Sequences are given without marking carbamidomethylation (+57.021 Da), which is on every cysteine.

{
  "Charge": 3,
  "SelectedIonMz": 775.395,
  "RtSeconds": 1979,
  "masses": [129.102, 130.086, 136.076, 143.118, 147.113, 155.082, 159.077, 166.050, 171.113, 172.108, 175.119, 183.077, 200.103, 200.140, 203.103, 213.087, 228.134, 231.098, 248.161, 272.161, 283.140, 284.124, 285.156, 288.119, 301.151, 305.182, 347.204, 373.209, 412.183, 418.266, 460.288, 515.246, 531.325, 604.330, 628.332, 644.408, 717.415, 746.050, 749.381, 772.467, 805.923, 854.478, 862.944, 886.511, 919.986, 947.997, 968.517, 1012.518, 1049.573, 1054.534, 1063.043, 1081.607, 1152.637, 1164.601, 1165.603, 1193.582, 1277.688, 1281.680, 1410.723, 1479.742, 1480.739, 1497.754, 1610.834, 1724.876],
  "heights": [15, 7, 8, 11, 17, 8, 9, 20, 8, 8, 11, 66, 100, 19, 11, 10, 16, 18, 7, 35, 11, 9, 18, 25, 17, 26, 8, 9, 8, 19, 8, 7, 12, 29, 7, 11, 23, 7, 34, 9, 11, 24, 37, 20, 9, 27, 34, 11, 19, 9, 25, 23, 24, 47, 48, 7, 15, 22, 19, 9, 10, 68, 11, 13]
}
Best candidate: AQTEGINISEEALNHLGEIGTK
Estimated confidence: confident
Next best: none
Elemental formula: C98H162N28O37 | Matched intensity: 73% | Bond coverage: 18 of 21 | Order not fixed by the main ion series: A1-Q2, G5-I6, G17-E18
Fragment ions:
129.102 → y1-H2O
130.086 → y1-NH3
143.118 → int. GI-CO
147.113 → y1
171.113 → int. GI
172.108 → a2
183.077 → b2-NH3
200.103 → b2
200.140 → int. IN-CO
203.103 → int. TE-CO
213.087 → int. TE-H2O
228.134 → int. IN
231.098 → int. TE
248.161 → y2
283.140 → b3-H2O
284.124 → b3-NH3
285.156 → int. GIN
288.119 → int. TEG
301.151 → b3
305.182 → y3
412.183 → b4-H2O
418.266 → y4
604.330 → y6
717.415 → y7
749.381 → y14++
805.923 → y15++
854.478 → y8
862.944 → y16++
947.997 → y18++
968.517 → y9
1012.518 → y19++
1054.534 → y20-NH3++
1063.043 → y20++
1081.607 → y10
1152.637 → y11
1281.680 → y12
1410.723 → y13
1479.742 → y14-H2O
1480.739 → y14-NH3
1497.754 → y14
1610.834 → y15
1724.876 → y16
Further peaks fit a co-eluting peptide: TGLIDYNQLALTAR (2+, m/z 774.92): b2 159.077, y1 175.119, b3 272.161, y3 347.204, y4 460.288, y5 531.325, y6 644.408, y7 772.467, y8 886.511, y9 1049.573, y10 1164.601, y11 1277.688

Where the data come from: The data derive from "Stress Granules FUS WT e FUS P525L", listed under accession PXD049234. Source organism: Homo sapiens. The sample: material: stress granule immunoprecipitate; genotype: FUS P525L; treatment: anti-GFP pull-down (GFP-G3BP1); stress: sodium arsenite 0.5 mM. Proteins were subjected to digestion with trypsin. Instrument: Orbitrap Exploris 480; fragmentation: HCD.